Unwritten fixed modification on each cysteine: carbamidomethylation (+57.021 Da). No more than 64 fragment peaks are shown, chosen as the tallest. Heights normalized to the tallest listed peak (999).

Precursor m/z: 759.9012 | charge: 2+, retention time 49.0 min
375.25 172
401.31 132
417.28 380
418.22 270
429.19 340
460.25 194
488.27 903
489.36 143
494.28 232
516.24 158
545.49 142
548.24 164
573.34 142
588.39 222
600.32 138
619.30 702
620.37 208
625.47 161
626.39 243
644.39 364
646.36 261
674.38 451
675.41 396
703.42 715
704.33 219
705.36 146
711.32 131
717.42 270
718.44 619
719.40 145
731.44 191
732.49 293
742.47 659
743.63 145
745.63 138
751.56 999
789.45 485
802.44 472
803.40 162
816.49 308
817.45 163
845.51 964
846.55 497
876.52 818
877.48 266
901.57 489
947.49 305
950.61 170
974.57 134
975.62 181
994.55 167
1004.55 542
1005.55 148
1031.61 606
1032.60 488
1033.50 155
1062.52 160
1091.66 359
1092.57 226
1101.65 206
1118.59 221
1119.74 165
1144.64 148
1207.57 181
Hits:
1. GAVFIGEPSIGTAGSR [fairly high]
Chemical formula: C66H107N19O22
Theoretical neutral mass: 1517.7838 Da
Error: +2.7 ppm
Observed mass: 1517.788 Da
Residues the ladder does not order: G1-F4, P8-I10, G11-R16
Peak assignments: 375.25 is b4; 460.25 is a5; 488.27 is b5; 489.36 is b5 isotope; 545.49 is b6; 548.24 is y6; 646.36 is a7 or y13 2+; 674.38 is b7; 731.44 is y15 2+ or y8-NH3; 845.51 is y9; 846.55 is y9 isotope; 974.57 is y10; 1031.61 is y11; 1032.60 is y11 isotope; 1144.64 is y12

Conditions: organism=Cutibacterium granulosum DSM 20700. Proteins were subjected to digestion with trypsin. Spectra were recorded on Orbitrap Fusion Lumos using CID fragmentation. Fragment tolerance: 0.5 m/z.